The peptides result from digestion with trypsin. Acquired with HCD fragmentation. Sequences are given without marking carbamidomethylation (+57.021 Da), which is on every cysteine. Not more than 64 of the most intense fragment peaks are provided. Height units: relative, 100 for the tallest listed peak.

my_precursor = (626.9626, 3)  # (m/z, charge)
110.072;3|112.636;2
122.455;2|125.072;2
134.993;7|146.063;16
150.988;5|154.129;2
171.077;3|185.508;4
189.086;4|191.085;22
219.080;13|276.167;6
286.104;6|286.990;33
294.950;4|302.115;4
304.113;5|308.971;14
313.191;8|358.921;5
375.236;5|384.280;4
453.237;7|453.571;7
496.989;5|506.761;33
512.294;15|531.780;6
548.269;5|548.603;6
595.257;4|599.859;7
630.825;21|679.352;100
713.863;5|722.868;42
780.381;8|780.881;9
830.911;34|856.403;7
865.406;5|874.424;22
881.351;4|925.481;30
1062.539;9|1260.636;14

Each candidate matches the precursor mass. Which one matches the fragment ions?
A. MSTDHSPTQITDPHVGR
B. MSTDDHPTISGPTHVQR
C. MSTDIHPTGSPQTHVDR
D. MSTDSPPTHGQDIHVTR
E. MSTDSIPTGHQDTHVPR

Selected: D, MSTDSPPTHGQDIHVTR.

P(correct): 99%
Peak labels:
110.072 Imm-H
171.077 int. ST-18
189.086 int. ST
191.085 a2
219.080 b2
276.167 y2
286.104 int. STD-18
302.115 b3-18
304.113 int. STD
313.191 y5^2
375.236 y3
512.294 y4
531.780 y9^2
630.825 y11^2
679.352 y12^2
713.863 y13-18^2
722.868 y13^2
780.381 y14^2
780.881 y14^2+i
830.911 y15^2
865.406 y16-18^2
874.424 y16^2
925.481 y8
1062.539 y9
1260.636 y11